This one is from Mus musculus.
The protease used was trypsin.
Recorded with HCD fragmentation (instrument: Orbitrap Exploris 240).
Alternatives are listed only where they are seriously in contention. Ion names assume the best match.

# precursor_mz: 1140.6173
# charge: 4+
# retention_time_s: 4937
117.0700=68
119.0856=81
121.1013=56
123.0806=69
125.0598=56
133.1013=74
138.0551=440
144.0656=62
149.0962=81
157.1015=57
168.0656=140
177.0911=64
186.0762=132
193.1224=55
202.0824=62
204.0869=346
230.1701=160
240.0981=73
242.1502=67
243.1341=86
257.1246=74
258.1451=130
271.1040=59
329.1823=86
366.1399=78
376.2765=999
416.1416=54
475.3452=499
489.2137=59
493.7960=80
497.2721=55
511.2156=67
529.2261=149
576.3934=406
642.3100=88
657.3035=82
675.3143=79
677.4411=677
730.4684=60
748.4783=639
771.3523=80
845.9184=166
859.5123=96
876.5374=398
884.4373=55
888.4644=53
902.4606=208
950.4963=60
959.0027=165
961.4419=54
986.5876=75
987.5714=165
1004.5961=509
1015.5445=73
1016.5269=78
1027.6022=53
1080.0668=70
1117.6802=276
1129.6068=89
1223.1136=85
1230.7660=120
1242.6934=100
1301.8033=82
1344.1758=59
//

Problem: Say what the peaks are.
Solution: y1 376.2765; y2 475.3452; y3 576.3934; y4 677.4411; y5 748.4783; y6 876.5374; y7 1004.5961; y8 1117.6802; y9 1230.7660; y10 1301.8033; b3 258.1451; b4 329.1823; b5 489.2137; b7 675.3143; b10 961.4419; b14²⁺ 845.9184; b15²⁺ 902.4606; b16²⁺ 959.0027; b17²⁺ 1015.5445; b18²⁺ 1080.0668; b21²⁺ 1223.1136; b23²⁺ 1344.1758; y5-H2O 730.4684; y6-NH3 859.5123; y7-H2O 986.5876; y7-NH3 987.5714; y7-H2O²⁺ 493.7960; b7-H2O 657.3035; b16-NH3²⁺ 950.4963; int(SN) 202.0824; int(IQ) 242.1502; int(EL) 243.1341; int(QQ) 257.1246; int(EGND) 416.1416; whole tag 230.1701

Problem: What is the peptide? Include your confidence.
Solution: TGVAC[Carbamidomethyl]SVSQAQK[TMT6plex]DELILEGNDIELVSNSAALIQQATTVK[TMT6plex], probability 99%